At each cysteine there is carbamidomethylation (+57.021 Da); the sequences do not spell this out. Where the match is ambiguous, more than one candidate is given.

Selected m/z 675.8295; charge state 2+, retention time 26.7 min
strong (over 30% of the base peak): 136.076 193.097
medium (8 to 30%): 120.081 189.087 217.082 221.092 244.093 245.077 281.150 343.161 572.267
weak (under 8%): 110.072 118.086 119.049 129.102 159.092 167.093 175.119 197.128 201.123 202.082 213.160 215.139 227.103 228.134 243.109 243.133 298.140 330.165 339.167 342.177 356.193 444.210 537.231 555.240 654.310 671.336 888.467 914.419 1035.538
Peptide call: SELNQVDQVGYV (confident, 99%)
Elemental formula: C58H91N15O22 | Theoretical neutral mass: 1349.6463 Da | Error: -1.4 ppm | Explained intensity: 74% | Cleavages seen: 8 of 11 | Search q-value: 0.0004 | Source protein: Matrix metalloproteinase-9 (MMP9, P14780) | Residues: 686-697 | Protein's organism: Homo sapiens | Observed mass: 1349.644 Da | Peptide ends: one end was not made by the enzyme
Assigned peaks:
118.086: y1
136.076: imm(Y)
189.087: a2
193.097: internal-GY-28
215.139: internal-EL-28
217.082: b2
221.092: internal-GY
228.134: internal-LN
243.109: internal-NQ
243.133: internal-EL
244.093: internal-DQ
281.150: y2
330.165: b3
342.177: internal-NQV
343.161: internal-QVD
356.193: internal-LNQ
444.210: b4
555.240: b5-17
572.267: b5
654.310: b6-17
671.336: b6
914.419: b8

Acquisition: The sample was taken from Homo sapiens. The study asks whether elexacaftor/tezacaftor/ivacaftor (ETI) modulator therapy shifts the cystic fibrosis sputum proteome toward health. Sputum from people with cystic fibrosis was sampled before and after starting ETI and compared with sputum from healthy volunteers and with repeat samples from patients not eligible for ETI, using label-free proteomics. Recorded for this sample: material: sputum. Enzyme: trypsin. For these measurements the instrument was Q Exactive HF.